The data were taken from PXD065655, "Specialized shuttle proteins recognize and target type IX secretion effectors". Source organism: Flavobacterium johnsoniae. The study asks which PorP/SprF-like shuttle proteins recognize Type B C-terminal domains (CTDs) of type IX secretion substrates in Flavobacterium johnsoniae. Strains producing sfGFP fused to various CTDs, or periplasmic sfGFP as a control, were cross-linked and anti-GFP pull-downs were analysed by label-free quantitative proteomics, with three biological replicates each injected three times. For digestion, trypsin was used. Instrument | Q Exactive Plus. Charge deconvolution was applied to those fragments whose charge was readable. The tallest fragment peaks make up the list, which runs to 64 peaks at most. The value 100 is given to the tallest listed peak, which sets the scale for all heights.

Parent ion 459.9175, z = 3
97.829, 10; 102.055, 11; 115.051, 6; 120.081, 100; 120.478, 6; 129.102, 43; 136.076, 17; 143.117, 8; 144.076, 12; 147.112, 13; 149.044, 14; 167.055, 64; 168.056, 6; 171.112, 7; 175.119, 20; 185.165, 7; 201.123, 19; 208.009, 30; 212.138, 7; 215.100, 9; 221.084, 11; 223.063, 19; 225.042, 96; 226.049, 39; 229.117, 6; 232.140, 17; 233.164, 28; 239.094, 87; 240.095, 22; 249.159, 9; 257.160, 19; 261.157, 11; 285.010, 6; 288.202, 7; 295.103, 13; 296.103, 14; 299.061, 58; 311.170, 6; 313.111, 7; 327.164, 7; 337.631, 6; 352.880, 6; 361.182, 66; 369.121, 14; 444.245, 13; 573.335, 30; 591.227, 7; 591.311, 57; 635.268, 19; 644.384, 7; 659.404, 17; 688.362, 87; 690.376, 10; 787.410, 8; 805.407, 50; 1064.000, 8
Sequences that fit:
* KTDVFVDLVE[+57.0215]R 75%
Neutral mass: 1376.731 Da
Fragment annotation: immonium F at 120.081 | y1+ at 175.119 | b2-H2O+ at 212.138 | b3-H2O+ at 327.164 | y2+ at 361.182 | b4+ at 444.245 | y4+ at 573.335 | b5+ at 591.311 | y5+ at 688.362 | b6+ at 690.376 | b7+ at 805.407